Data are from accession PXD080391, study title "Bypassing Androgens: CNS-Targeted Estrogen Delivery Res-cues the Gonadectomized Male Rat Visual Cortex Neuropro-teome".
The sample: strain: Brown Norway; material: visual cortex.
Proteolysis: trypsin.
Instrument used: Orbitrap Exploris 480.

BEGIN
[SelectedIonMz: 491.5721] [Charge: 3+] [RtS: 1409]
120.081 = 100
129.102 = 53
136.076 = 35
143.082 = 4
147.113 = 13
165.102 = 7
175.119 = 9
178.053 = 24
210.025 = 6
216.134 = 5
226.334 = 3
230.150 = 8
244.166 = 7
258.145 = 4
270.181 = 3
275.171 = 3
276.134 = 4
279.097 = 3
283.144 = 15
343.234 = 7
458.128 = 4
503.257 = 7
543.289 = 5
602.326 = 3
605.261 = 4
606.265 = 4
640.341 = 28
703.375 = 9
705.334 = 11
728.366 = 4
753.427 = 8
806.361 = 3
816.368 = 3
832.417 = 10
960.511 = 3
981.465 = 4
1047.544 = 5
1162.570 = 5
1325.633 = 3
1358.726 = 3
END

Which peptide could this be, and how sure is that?
FYDSKETVNNQK, probability 0.99

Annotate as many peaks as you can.
F immonium = 120.081, y1-18 = 129.102, Y immonium = 136.076, a2 = 283.144, y1 = 147.113, y7 = 832.417, y6 = 703.375, y4 = 503.257, y10 = 1162.570, internal-SK = 216.134, y9 = 1047.544, y2-17 = 258.145, y11 = 1325.633, y5 = 602.326, y8 = 960.511, y2 = 275.171, internal-YD = 279.097
Another precursor seems to contribute: TKLPPGVDR, 2+, precursor 491.79. Ions: y1 = 175.119, b2 = 230.150, b3 = 343.234, y5 = 543.289, y6 = 640.341, y7 = 753.427